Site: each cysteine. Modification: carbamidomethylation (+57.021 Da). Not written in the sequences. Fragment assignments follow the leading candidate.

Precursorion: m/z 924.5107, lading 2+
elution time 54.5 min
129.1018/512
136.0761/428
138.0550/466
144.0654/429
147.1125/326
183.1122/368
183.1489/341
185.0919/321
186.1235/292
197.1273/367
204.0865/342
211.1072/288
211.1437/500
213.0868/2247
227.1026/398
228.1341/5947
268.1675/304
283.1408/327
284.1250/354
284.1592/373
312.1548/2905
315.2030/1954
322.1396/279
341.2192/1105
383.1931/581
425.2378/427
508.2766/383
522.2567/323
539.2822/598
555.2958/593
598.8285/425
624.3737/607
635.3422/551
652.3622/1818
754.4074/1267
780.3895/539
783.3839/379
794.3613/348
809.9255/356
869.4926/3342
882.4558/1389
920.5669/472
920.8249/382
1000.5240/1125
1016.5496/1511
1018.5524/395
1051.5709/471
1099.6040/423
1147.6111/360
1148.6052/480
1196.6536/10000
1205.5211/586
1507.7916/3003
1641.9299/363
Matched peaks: 129.10 y1-H2O, 147.11 y1, 183.15 internal-LP-CO, 185.09 internal-PD-CO, 197.13 internal-VP, 211.11 b2-NH3, 211.14 internal-LP, 213.09 internal-PD, 228.13 b2, 268.17 internal-PLG, 312.15 internal-PDV, 315.20 y3, 341.22 b3, 425.24 internal-LPDV, 508.28 internal-PDVPV, 555.30 internal-PLGGMV, 598.83 y12²⁺, 624.37 a6, 635.34 b6-NH3, 652.36 b6, 754.41 y15²⁺, 869.49 y9, 1000.52 y10, 1099.60 y11, 1196.65 y12, 1507.79 y15
First choice: LNLPDVPVMPLGGMVPAK
Reliability: 0.90
Runners-up: -
PTMs: none | Molecular formula: C84H142N20O22S2 | Theoretical neutral mass: 1847.0049 Da | Species: Nezara viridula | Measured neutral mass: 1847.007 Da

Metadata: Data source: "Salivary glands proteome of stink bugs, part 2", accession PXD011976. Species of origin: Nezara viridula. Salivary gland proteomes of two phytophagous stink bugs, the invasive brown marmorated stink bug and the native southern green stink bug, were characterised by LC-MS/MS to compare salivary protein functions relevant to plant-insect interactions. This part of the dataset holds the southern green stink bug sample. Cleavage enzyme: trypsin. Instrument = Q Exactive Plus.